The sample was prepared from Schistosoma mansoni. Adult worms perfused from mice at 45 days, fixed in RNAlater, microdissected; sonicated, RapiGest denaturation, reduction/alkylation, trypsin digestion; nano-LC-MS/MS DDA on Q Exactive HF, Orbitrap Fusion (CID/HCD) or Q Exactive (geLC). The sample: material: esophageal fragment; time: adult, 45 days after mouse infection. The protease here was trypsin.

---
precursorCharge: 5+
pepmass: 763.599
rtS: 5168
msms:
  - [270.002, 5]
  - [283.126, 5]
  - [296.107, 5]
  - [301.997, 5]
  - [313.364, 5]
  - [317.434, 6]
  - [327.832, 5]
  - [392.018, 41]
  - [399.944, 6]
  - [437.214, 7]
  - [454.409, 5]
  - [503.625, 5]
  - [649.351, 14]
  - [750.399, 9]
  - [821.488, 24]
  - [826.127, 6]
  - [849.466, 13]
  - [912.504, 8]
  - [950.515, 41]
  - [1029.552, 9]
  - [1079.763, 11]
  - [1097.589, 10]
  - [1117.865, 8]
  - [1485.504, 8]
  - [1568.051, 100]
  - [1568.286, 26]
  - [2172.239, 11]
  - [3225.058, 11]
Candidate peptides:
1. SKLLHELPSASFIRNYLSAFAC[Carbamidomethyl]NPFTVTSSQLSK: possible, 60%
Measured neutral mass: 3812.959 Da
Annotated peaks: 950.515 y9 | 821.488 b7 | 649.351 y6 | 849.466 y8 | 1097.589 y10 | 750.399 y7